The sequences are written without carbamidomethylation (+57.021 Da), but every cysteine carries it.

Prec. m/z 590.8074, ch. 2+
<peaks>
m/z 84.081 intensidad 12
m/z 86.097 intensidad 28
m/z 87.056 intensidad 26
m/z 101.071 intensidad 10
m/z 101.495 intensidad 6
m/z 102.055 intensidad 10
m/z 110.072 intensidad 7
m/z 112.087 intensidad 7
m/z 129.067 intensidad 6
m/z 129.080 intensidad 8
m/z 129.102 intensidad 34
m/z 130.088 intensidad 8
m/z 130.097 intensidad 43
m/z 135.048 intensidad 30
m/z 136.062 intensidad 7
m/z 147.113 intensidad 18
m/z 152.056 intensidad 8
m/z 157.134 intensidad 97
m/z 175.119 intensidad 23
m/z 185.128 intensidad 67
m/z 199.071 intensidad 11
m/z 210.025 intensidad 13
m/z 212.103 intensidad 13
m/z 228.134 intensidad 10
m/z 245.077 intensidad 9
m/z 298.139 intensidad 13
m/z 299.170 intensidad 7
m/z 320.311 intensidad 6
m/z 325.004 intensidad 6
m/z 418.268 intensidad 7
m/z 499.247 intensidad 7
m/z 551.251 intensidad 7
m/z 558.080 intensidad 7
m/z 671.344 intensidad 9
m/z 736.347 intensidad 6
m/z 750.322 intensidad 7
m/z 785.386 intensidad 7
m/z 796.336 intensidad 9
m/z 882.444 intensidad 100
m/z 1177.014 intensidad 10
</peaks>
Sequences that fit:
1. ALNPNTHTANK [99%]
Modifications: none
Elemental formula: C49H81N17O17
Precursor error: +0.5 ppm
Source protein: ADP-ribosylation factor guanine nucleotide-exchange factor SEC7 (SEC7, P11075)
Observed mass: 1179.600 Da
Assigned peaks: 147.113 y1; 671.344 y6; 785.386 y7; 882.444 y8; 185.128 b2; 299.170 b3; 129.102 y1-H2O; 130.088 y1-NH3; 157.134 a2; 212.103 int NP; 228.134 int LN; 84.081 immonium K-NH3; 86.097 immonium L/I; 87.056 immonium N; 110.072 immonium H

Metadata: Species in the dataset: Chlamydomonas reinhardtii and Saccharomyces cerevisiae. Sample conditions: material: cell lysate; medium: full medium with 2% glucose; extract: GFP-Trap co-immunoprecipitation, on-bead tryptic digest. The sample was digested using trypsin. The peptides were measured on Q Exactive HF. These are deconvoluted peaks, so an ion of higher charge, the precursor included, can appear at its 1+ m/z.